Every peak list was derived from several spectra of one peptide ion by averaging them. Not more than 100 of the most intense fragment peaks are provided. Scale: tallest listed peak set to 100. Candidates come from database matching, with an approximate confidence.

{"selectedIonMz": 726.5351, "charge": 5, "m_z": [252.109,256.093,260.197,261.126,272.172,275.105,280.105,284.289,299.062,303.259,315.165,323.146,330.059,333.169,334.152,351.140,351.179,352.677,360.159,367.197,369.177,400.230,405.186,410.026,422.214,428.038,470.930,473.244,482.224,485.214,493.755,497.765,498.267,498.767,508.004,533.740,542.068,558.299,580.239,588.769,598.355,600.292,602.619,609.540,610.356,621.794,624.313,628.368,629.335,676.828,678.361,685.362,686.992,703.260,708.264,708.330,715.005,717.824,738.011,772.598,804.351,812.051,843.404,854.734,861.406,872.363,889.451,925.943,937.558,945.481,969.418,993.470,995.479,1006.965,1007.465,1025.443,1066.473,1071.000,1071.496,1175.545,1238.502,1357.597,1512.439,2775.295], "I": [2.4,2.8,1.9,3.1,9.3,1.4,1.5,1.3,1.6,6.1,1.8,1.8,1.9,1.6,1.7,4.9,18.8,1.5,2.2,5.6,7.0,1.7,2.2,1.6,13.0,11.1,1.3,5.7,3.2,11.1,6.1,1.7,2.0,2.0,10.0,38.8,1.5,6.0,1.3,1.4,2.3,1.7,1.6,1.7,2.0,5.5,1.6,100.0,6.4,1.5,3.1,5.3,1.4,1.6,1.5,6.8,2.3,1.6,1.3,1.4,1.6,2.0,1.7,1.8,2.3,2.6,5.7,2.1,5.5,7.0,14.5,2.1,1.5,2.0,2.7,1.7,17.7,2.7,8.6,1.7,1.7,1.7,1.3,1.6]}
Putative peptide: VNHAPAN(+0.98)AQEHEAARPSPQHQYQPPY(+79.97)ASAQPR (90%)
Modifications: deamidation on N7 and phosphorylation on Y26
Elemental formula: C153H227N50O52P
Protein: Cell division protein ZipA (zipA, P77173)
Location: 71-102
Species: Escherichia coli
Order not fixed by the main ion series: V1-H3, P5-Q21, Y22-Q23, S28-A29, P31-R32
What each peak is: y2 272.17, NHA internal 323.15, b3-H2O 333.17, b3-NH3 334.15, b3 351.18, y3 400.23, b4-NH3 405.19, b4 422.21, y8^2 485.21, y9^2 533.74, y5 558.30, y10-H2O^2 588.77, y6 629.34, y7 872.36, y8 969.42, y9 1066.47, y11 1357.60

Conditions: Material from Escherichia coli was analysed. Fragment ions were generated by HCD.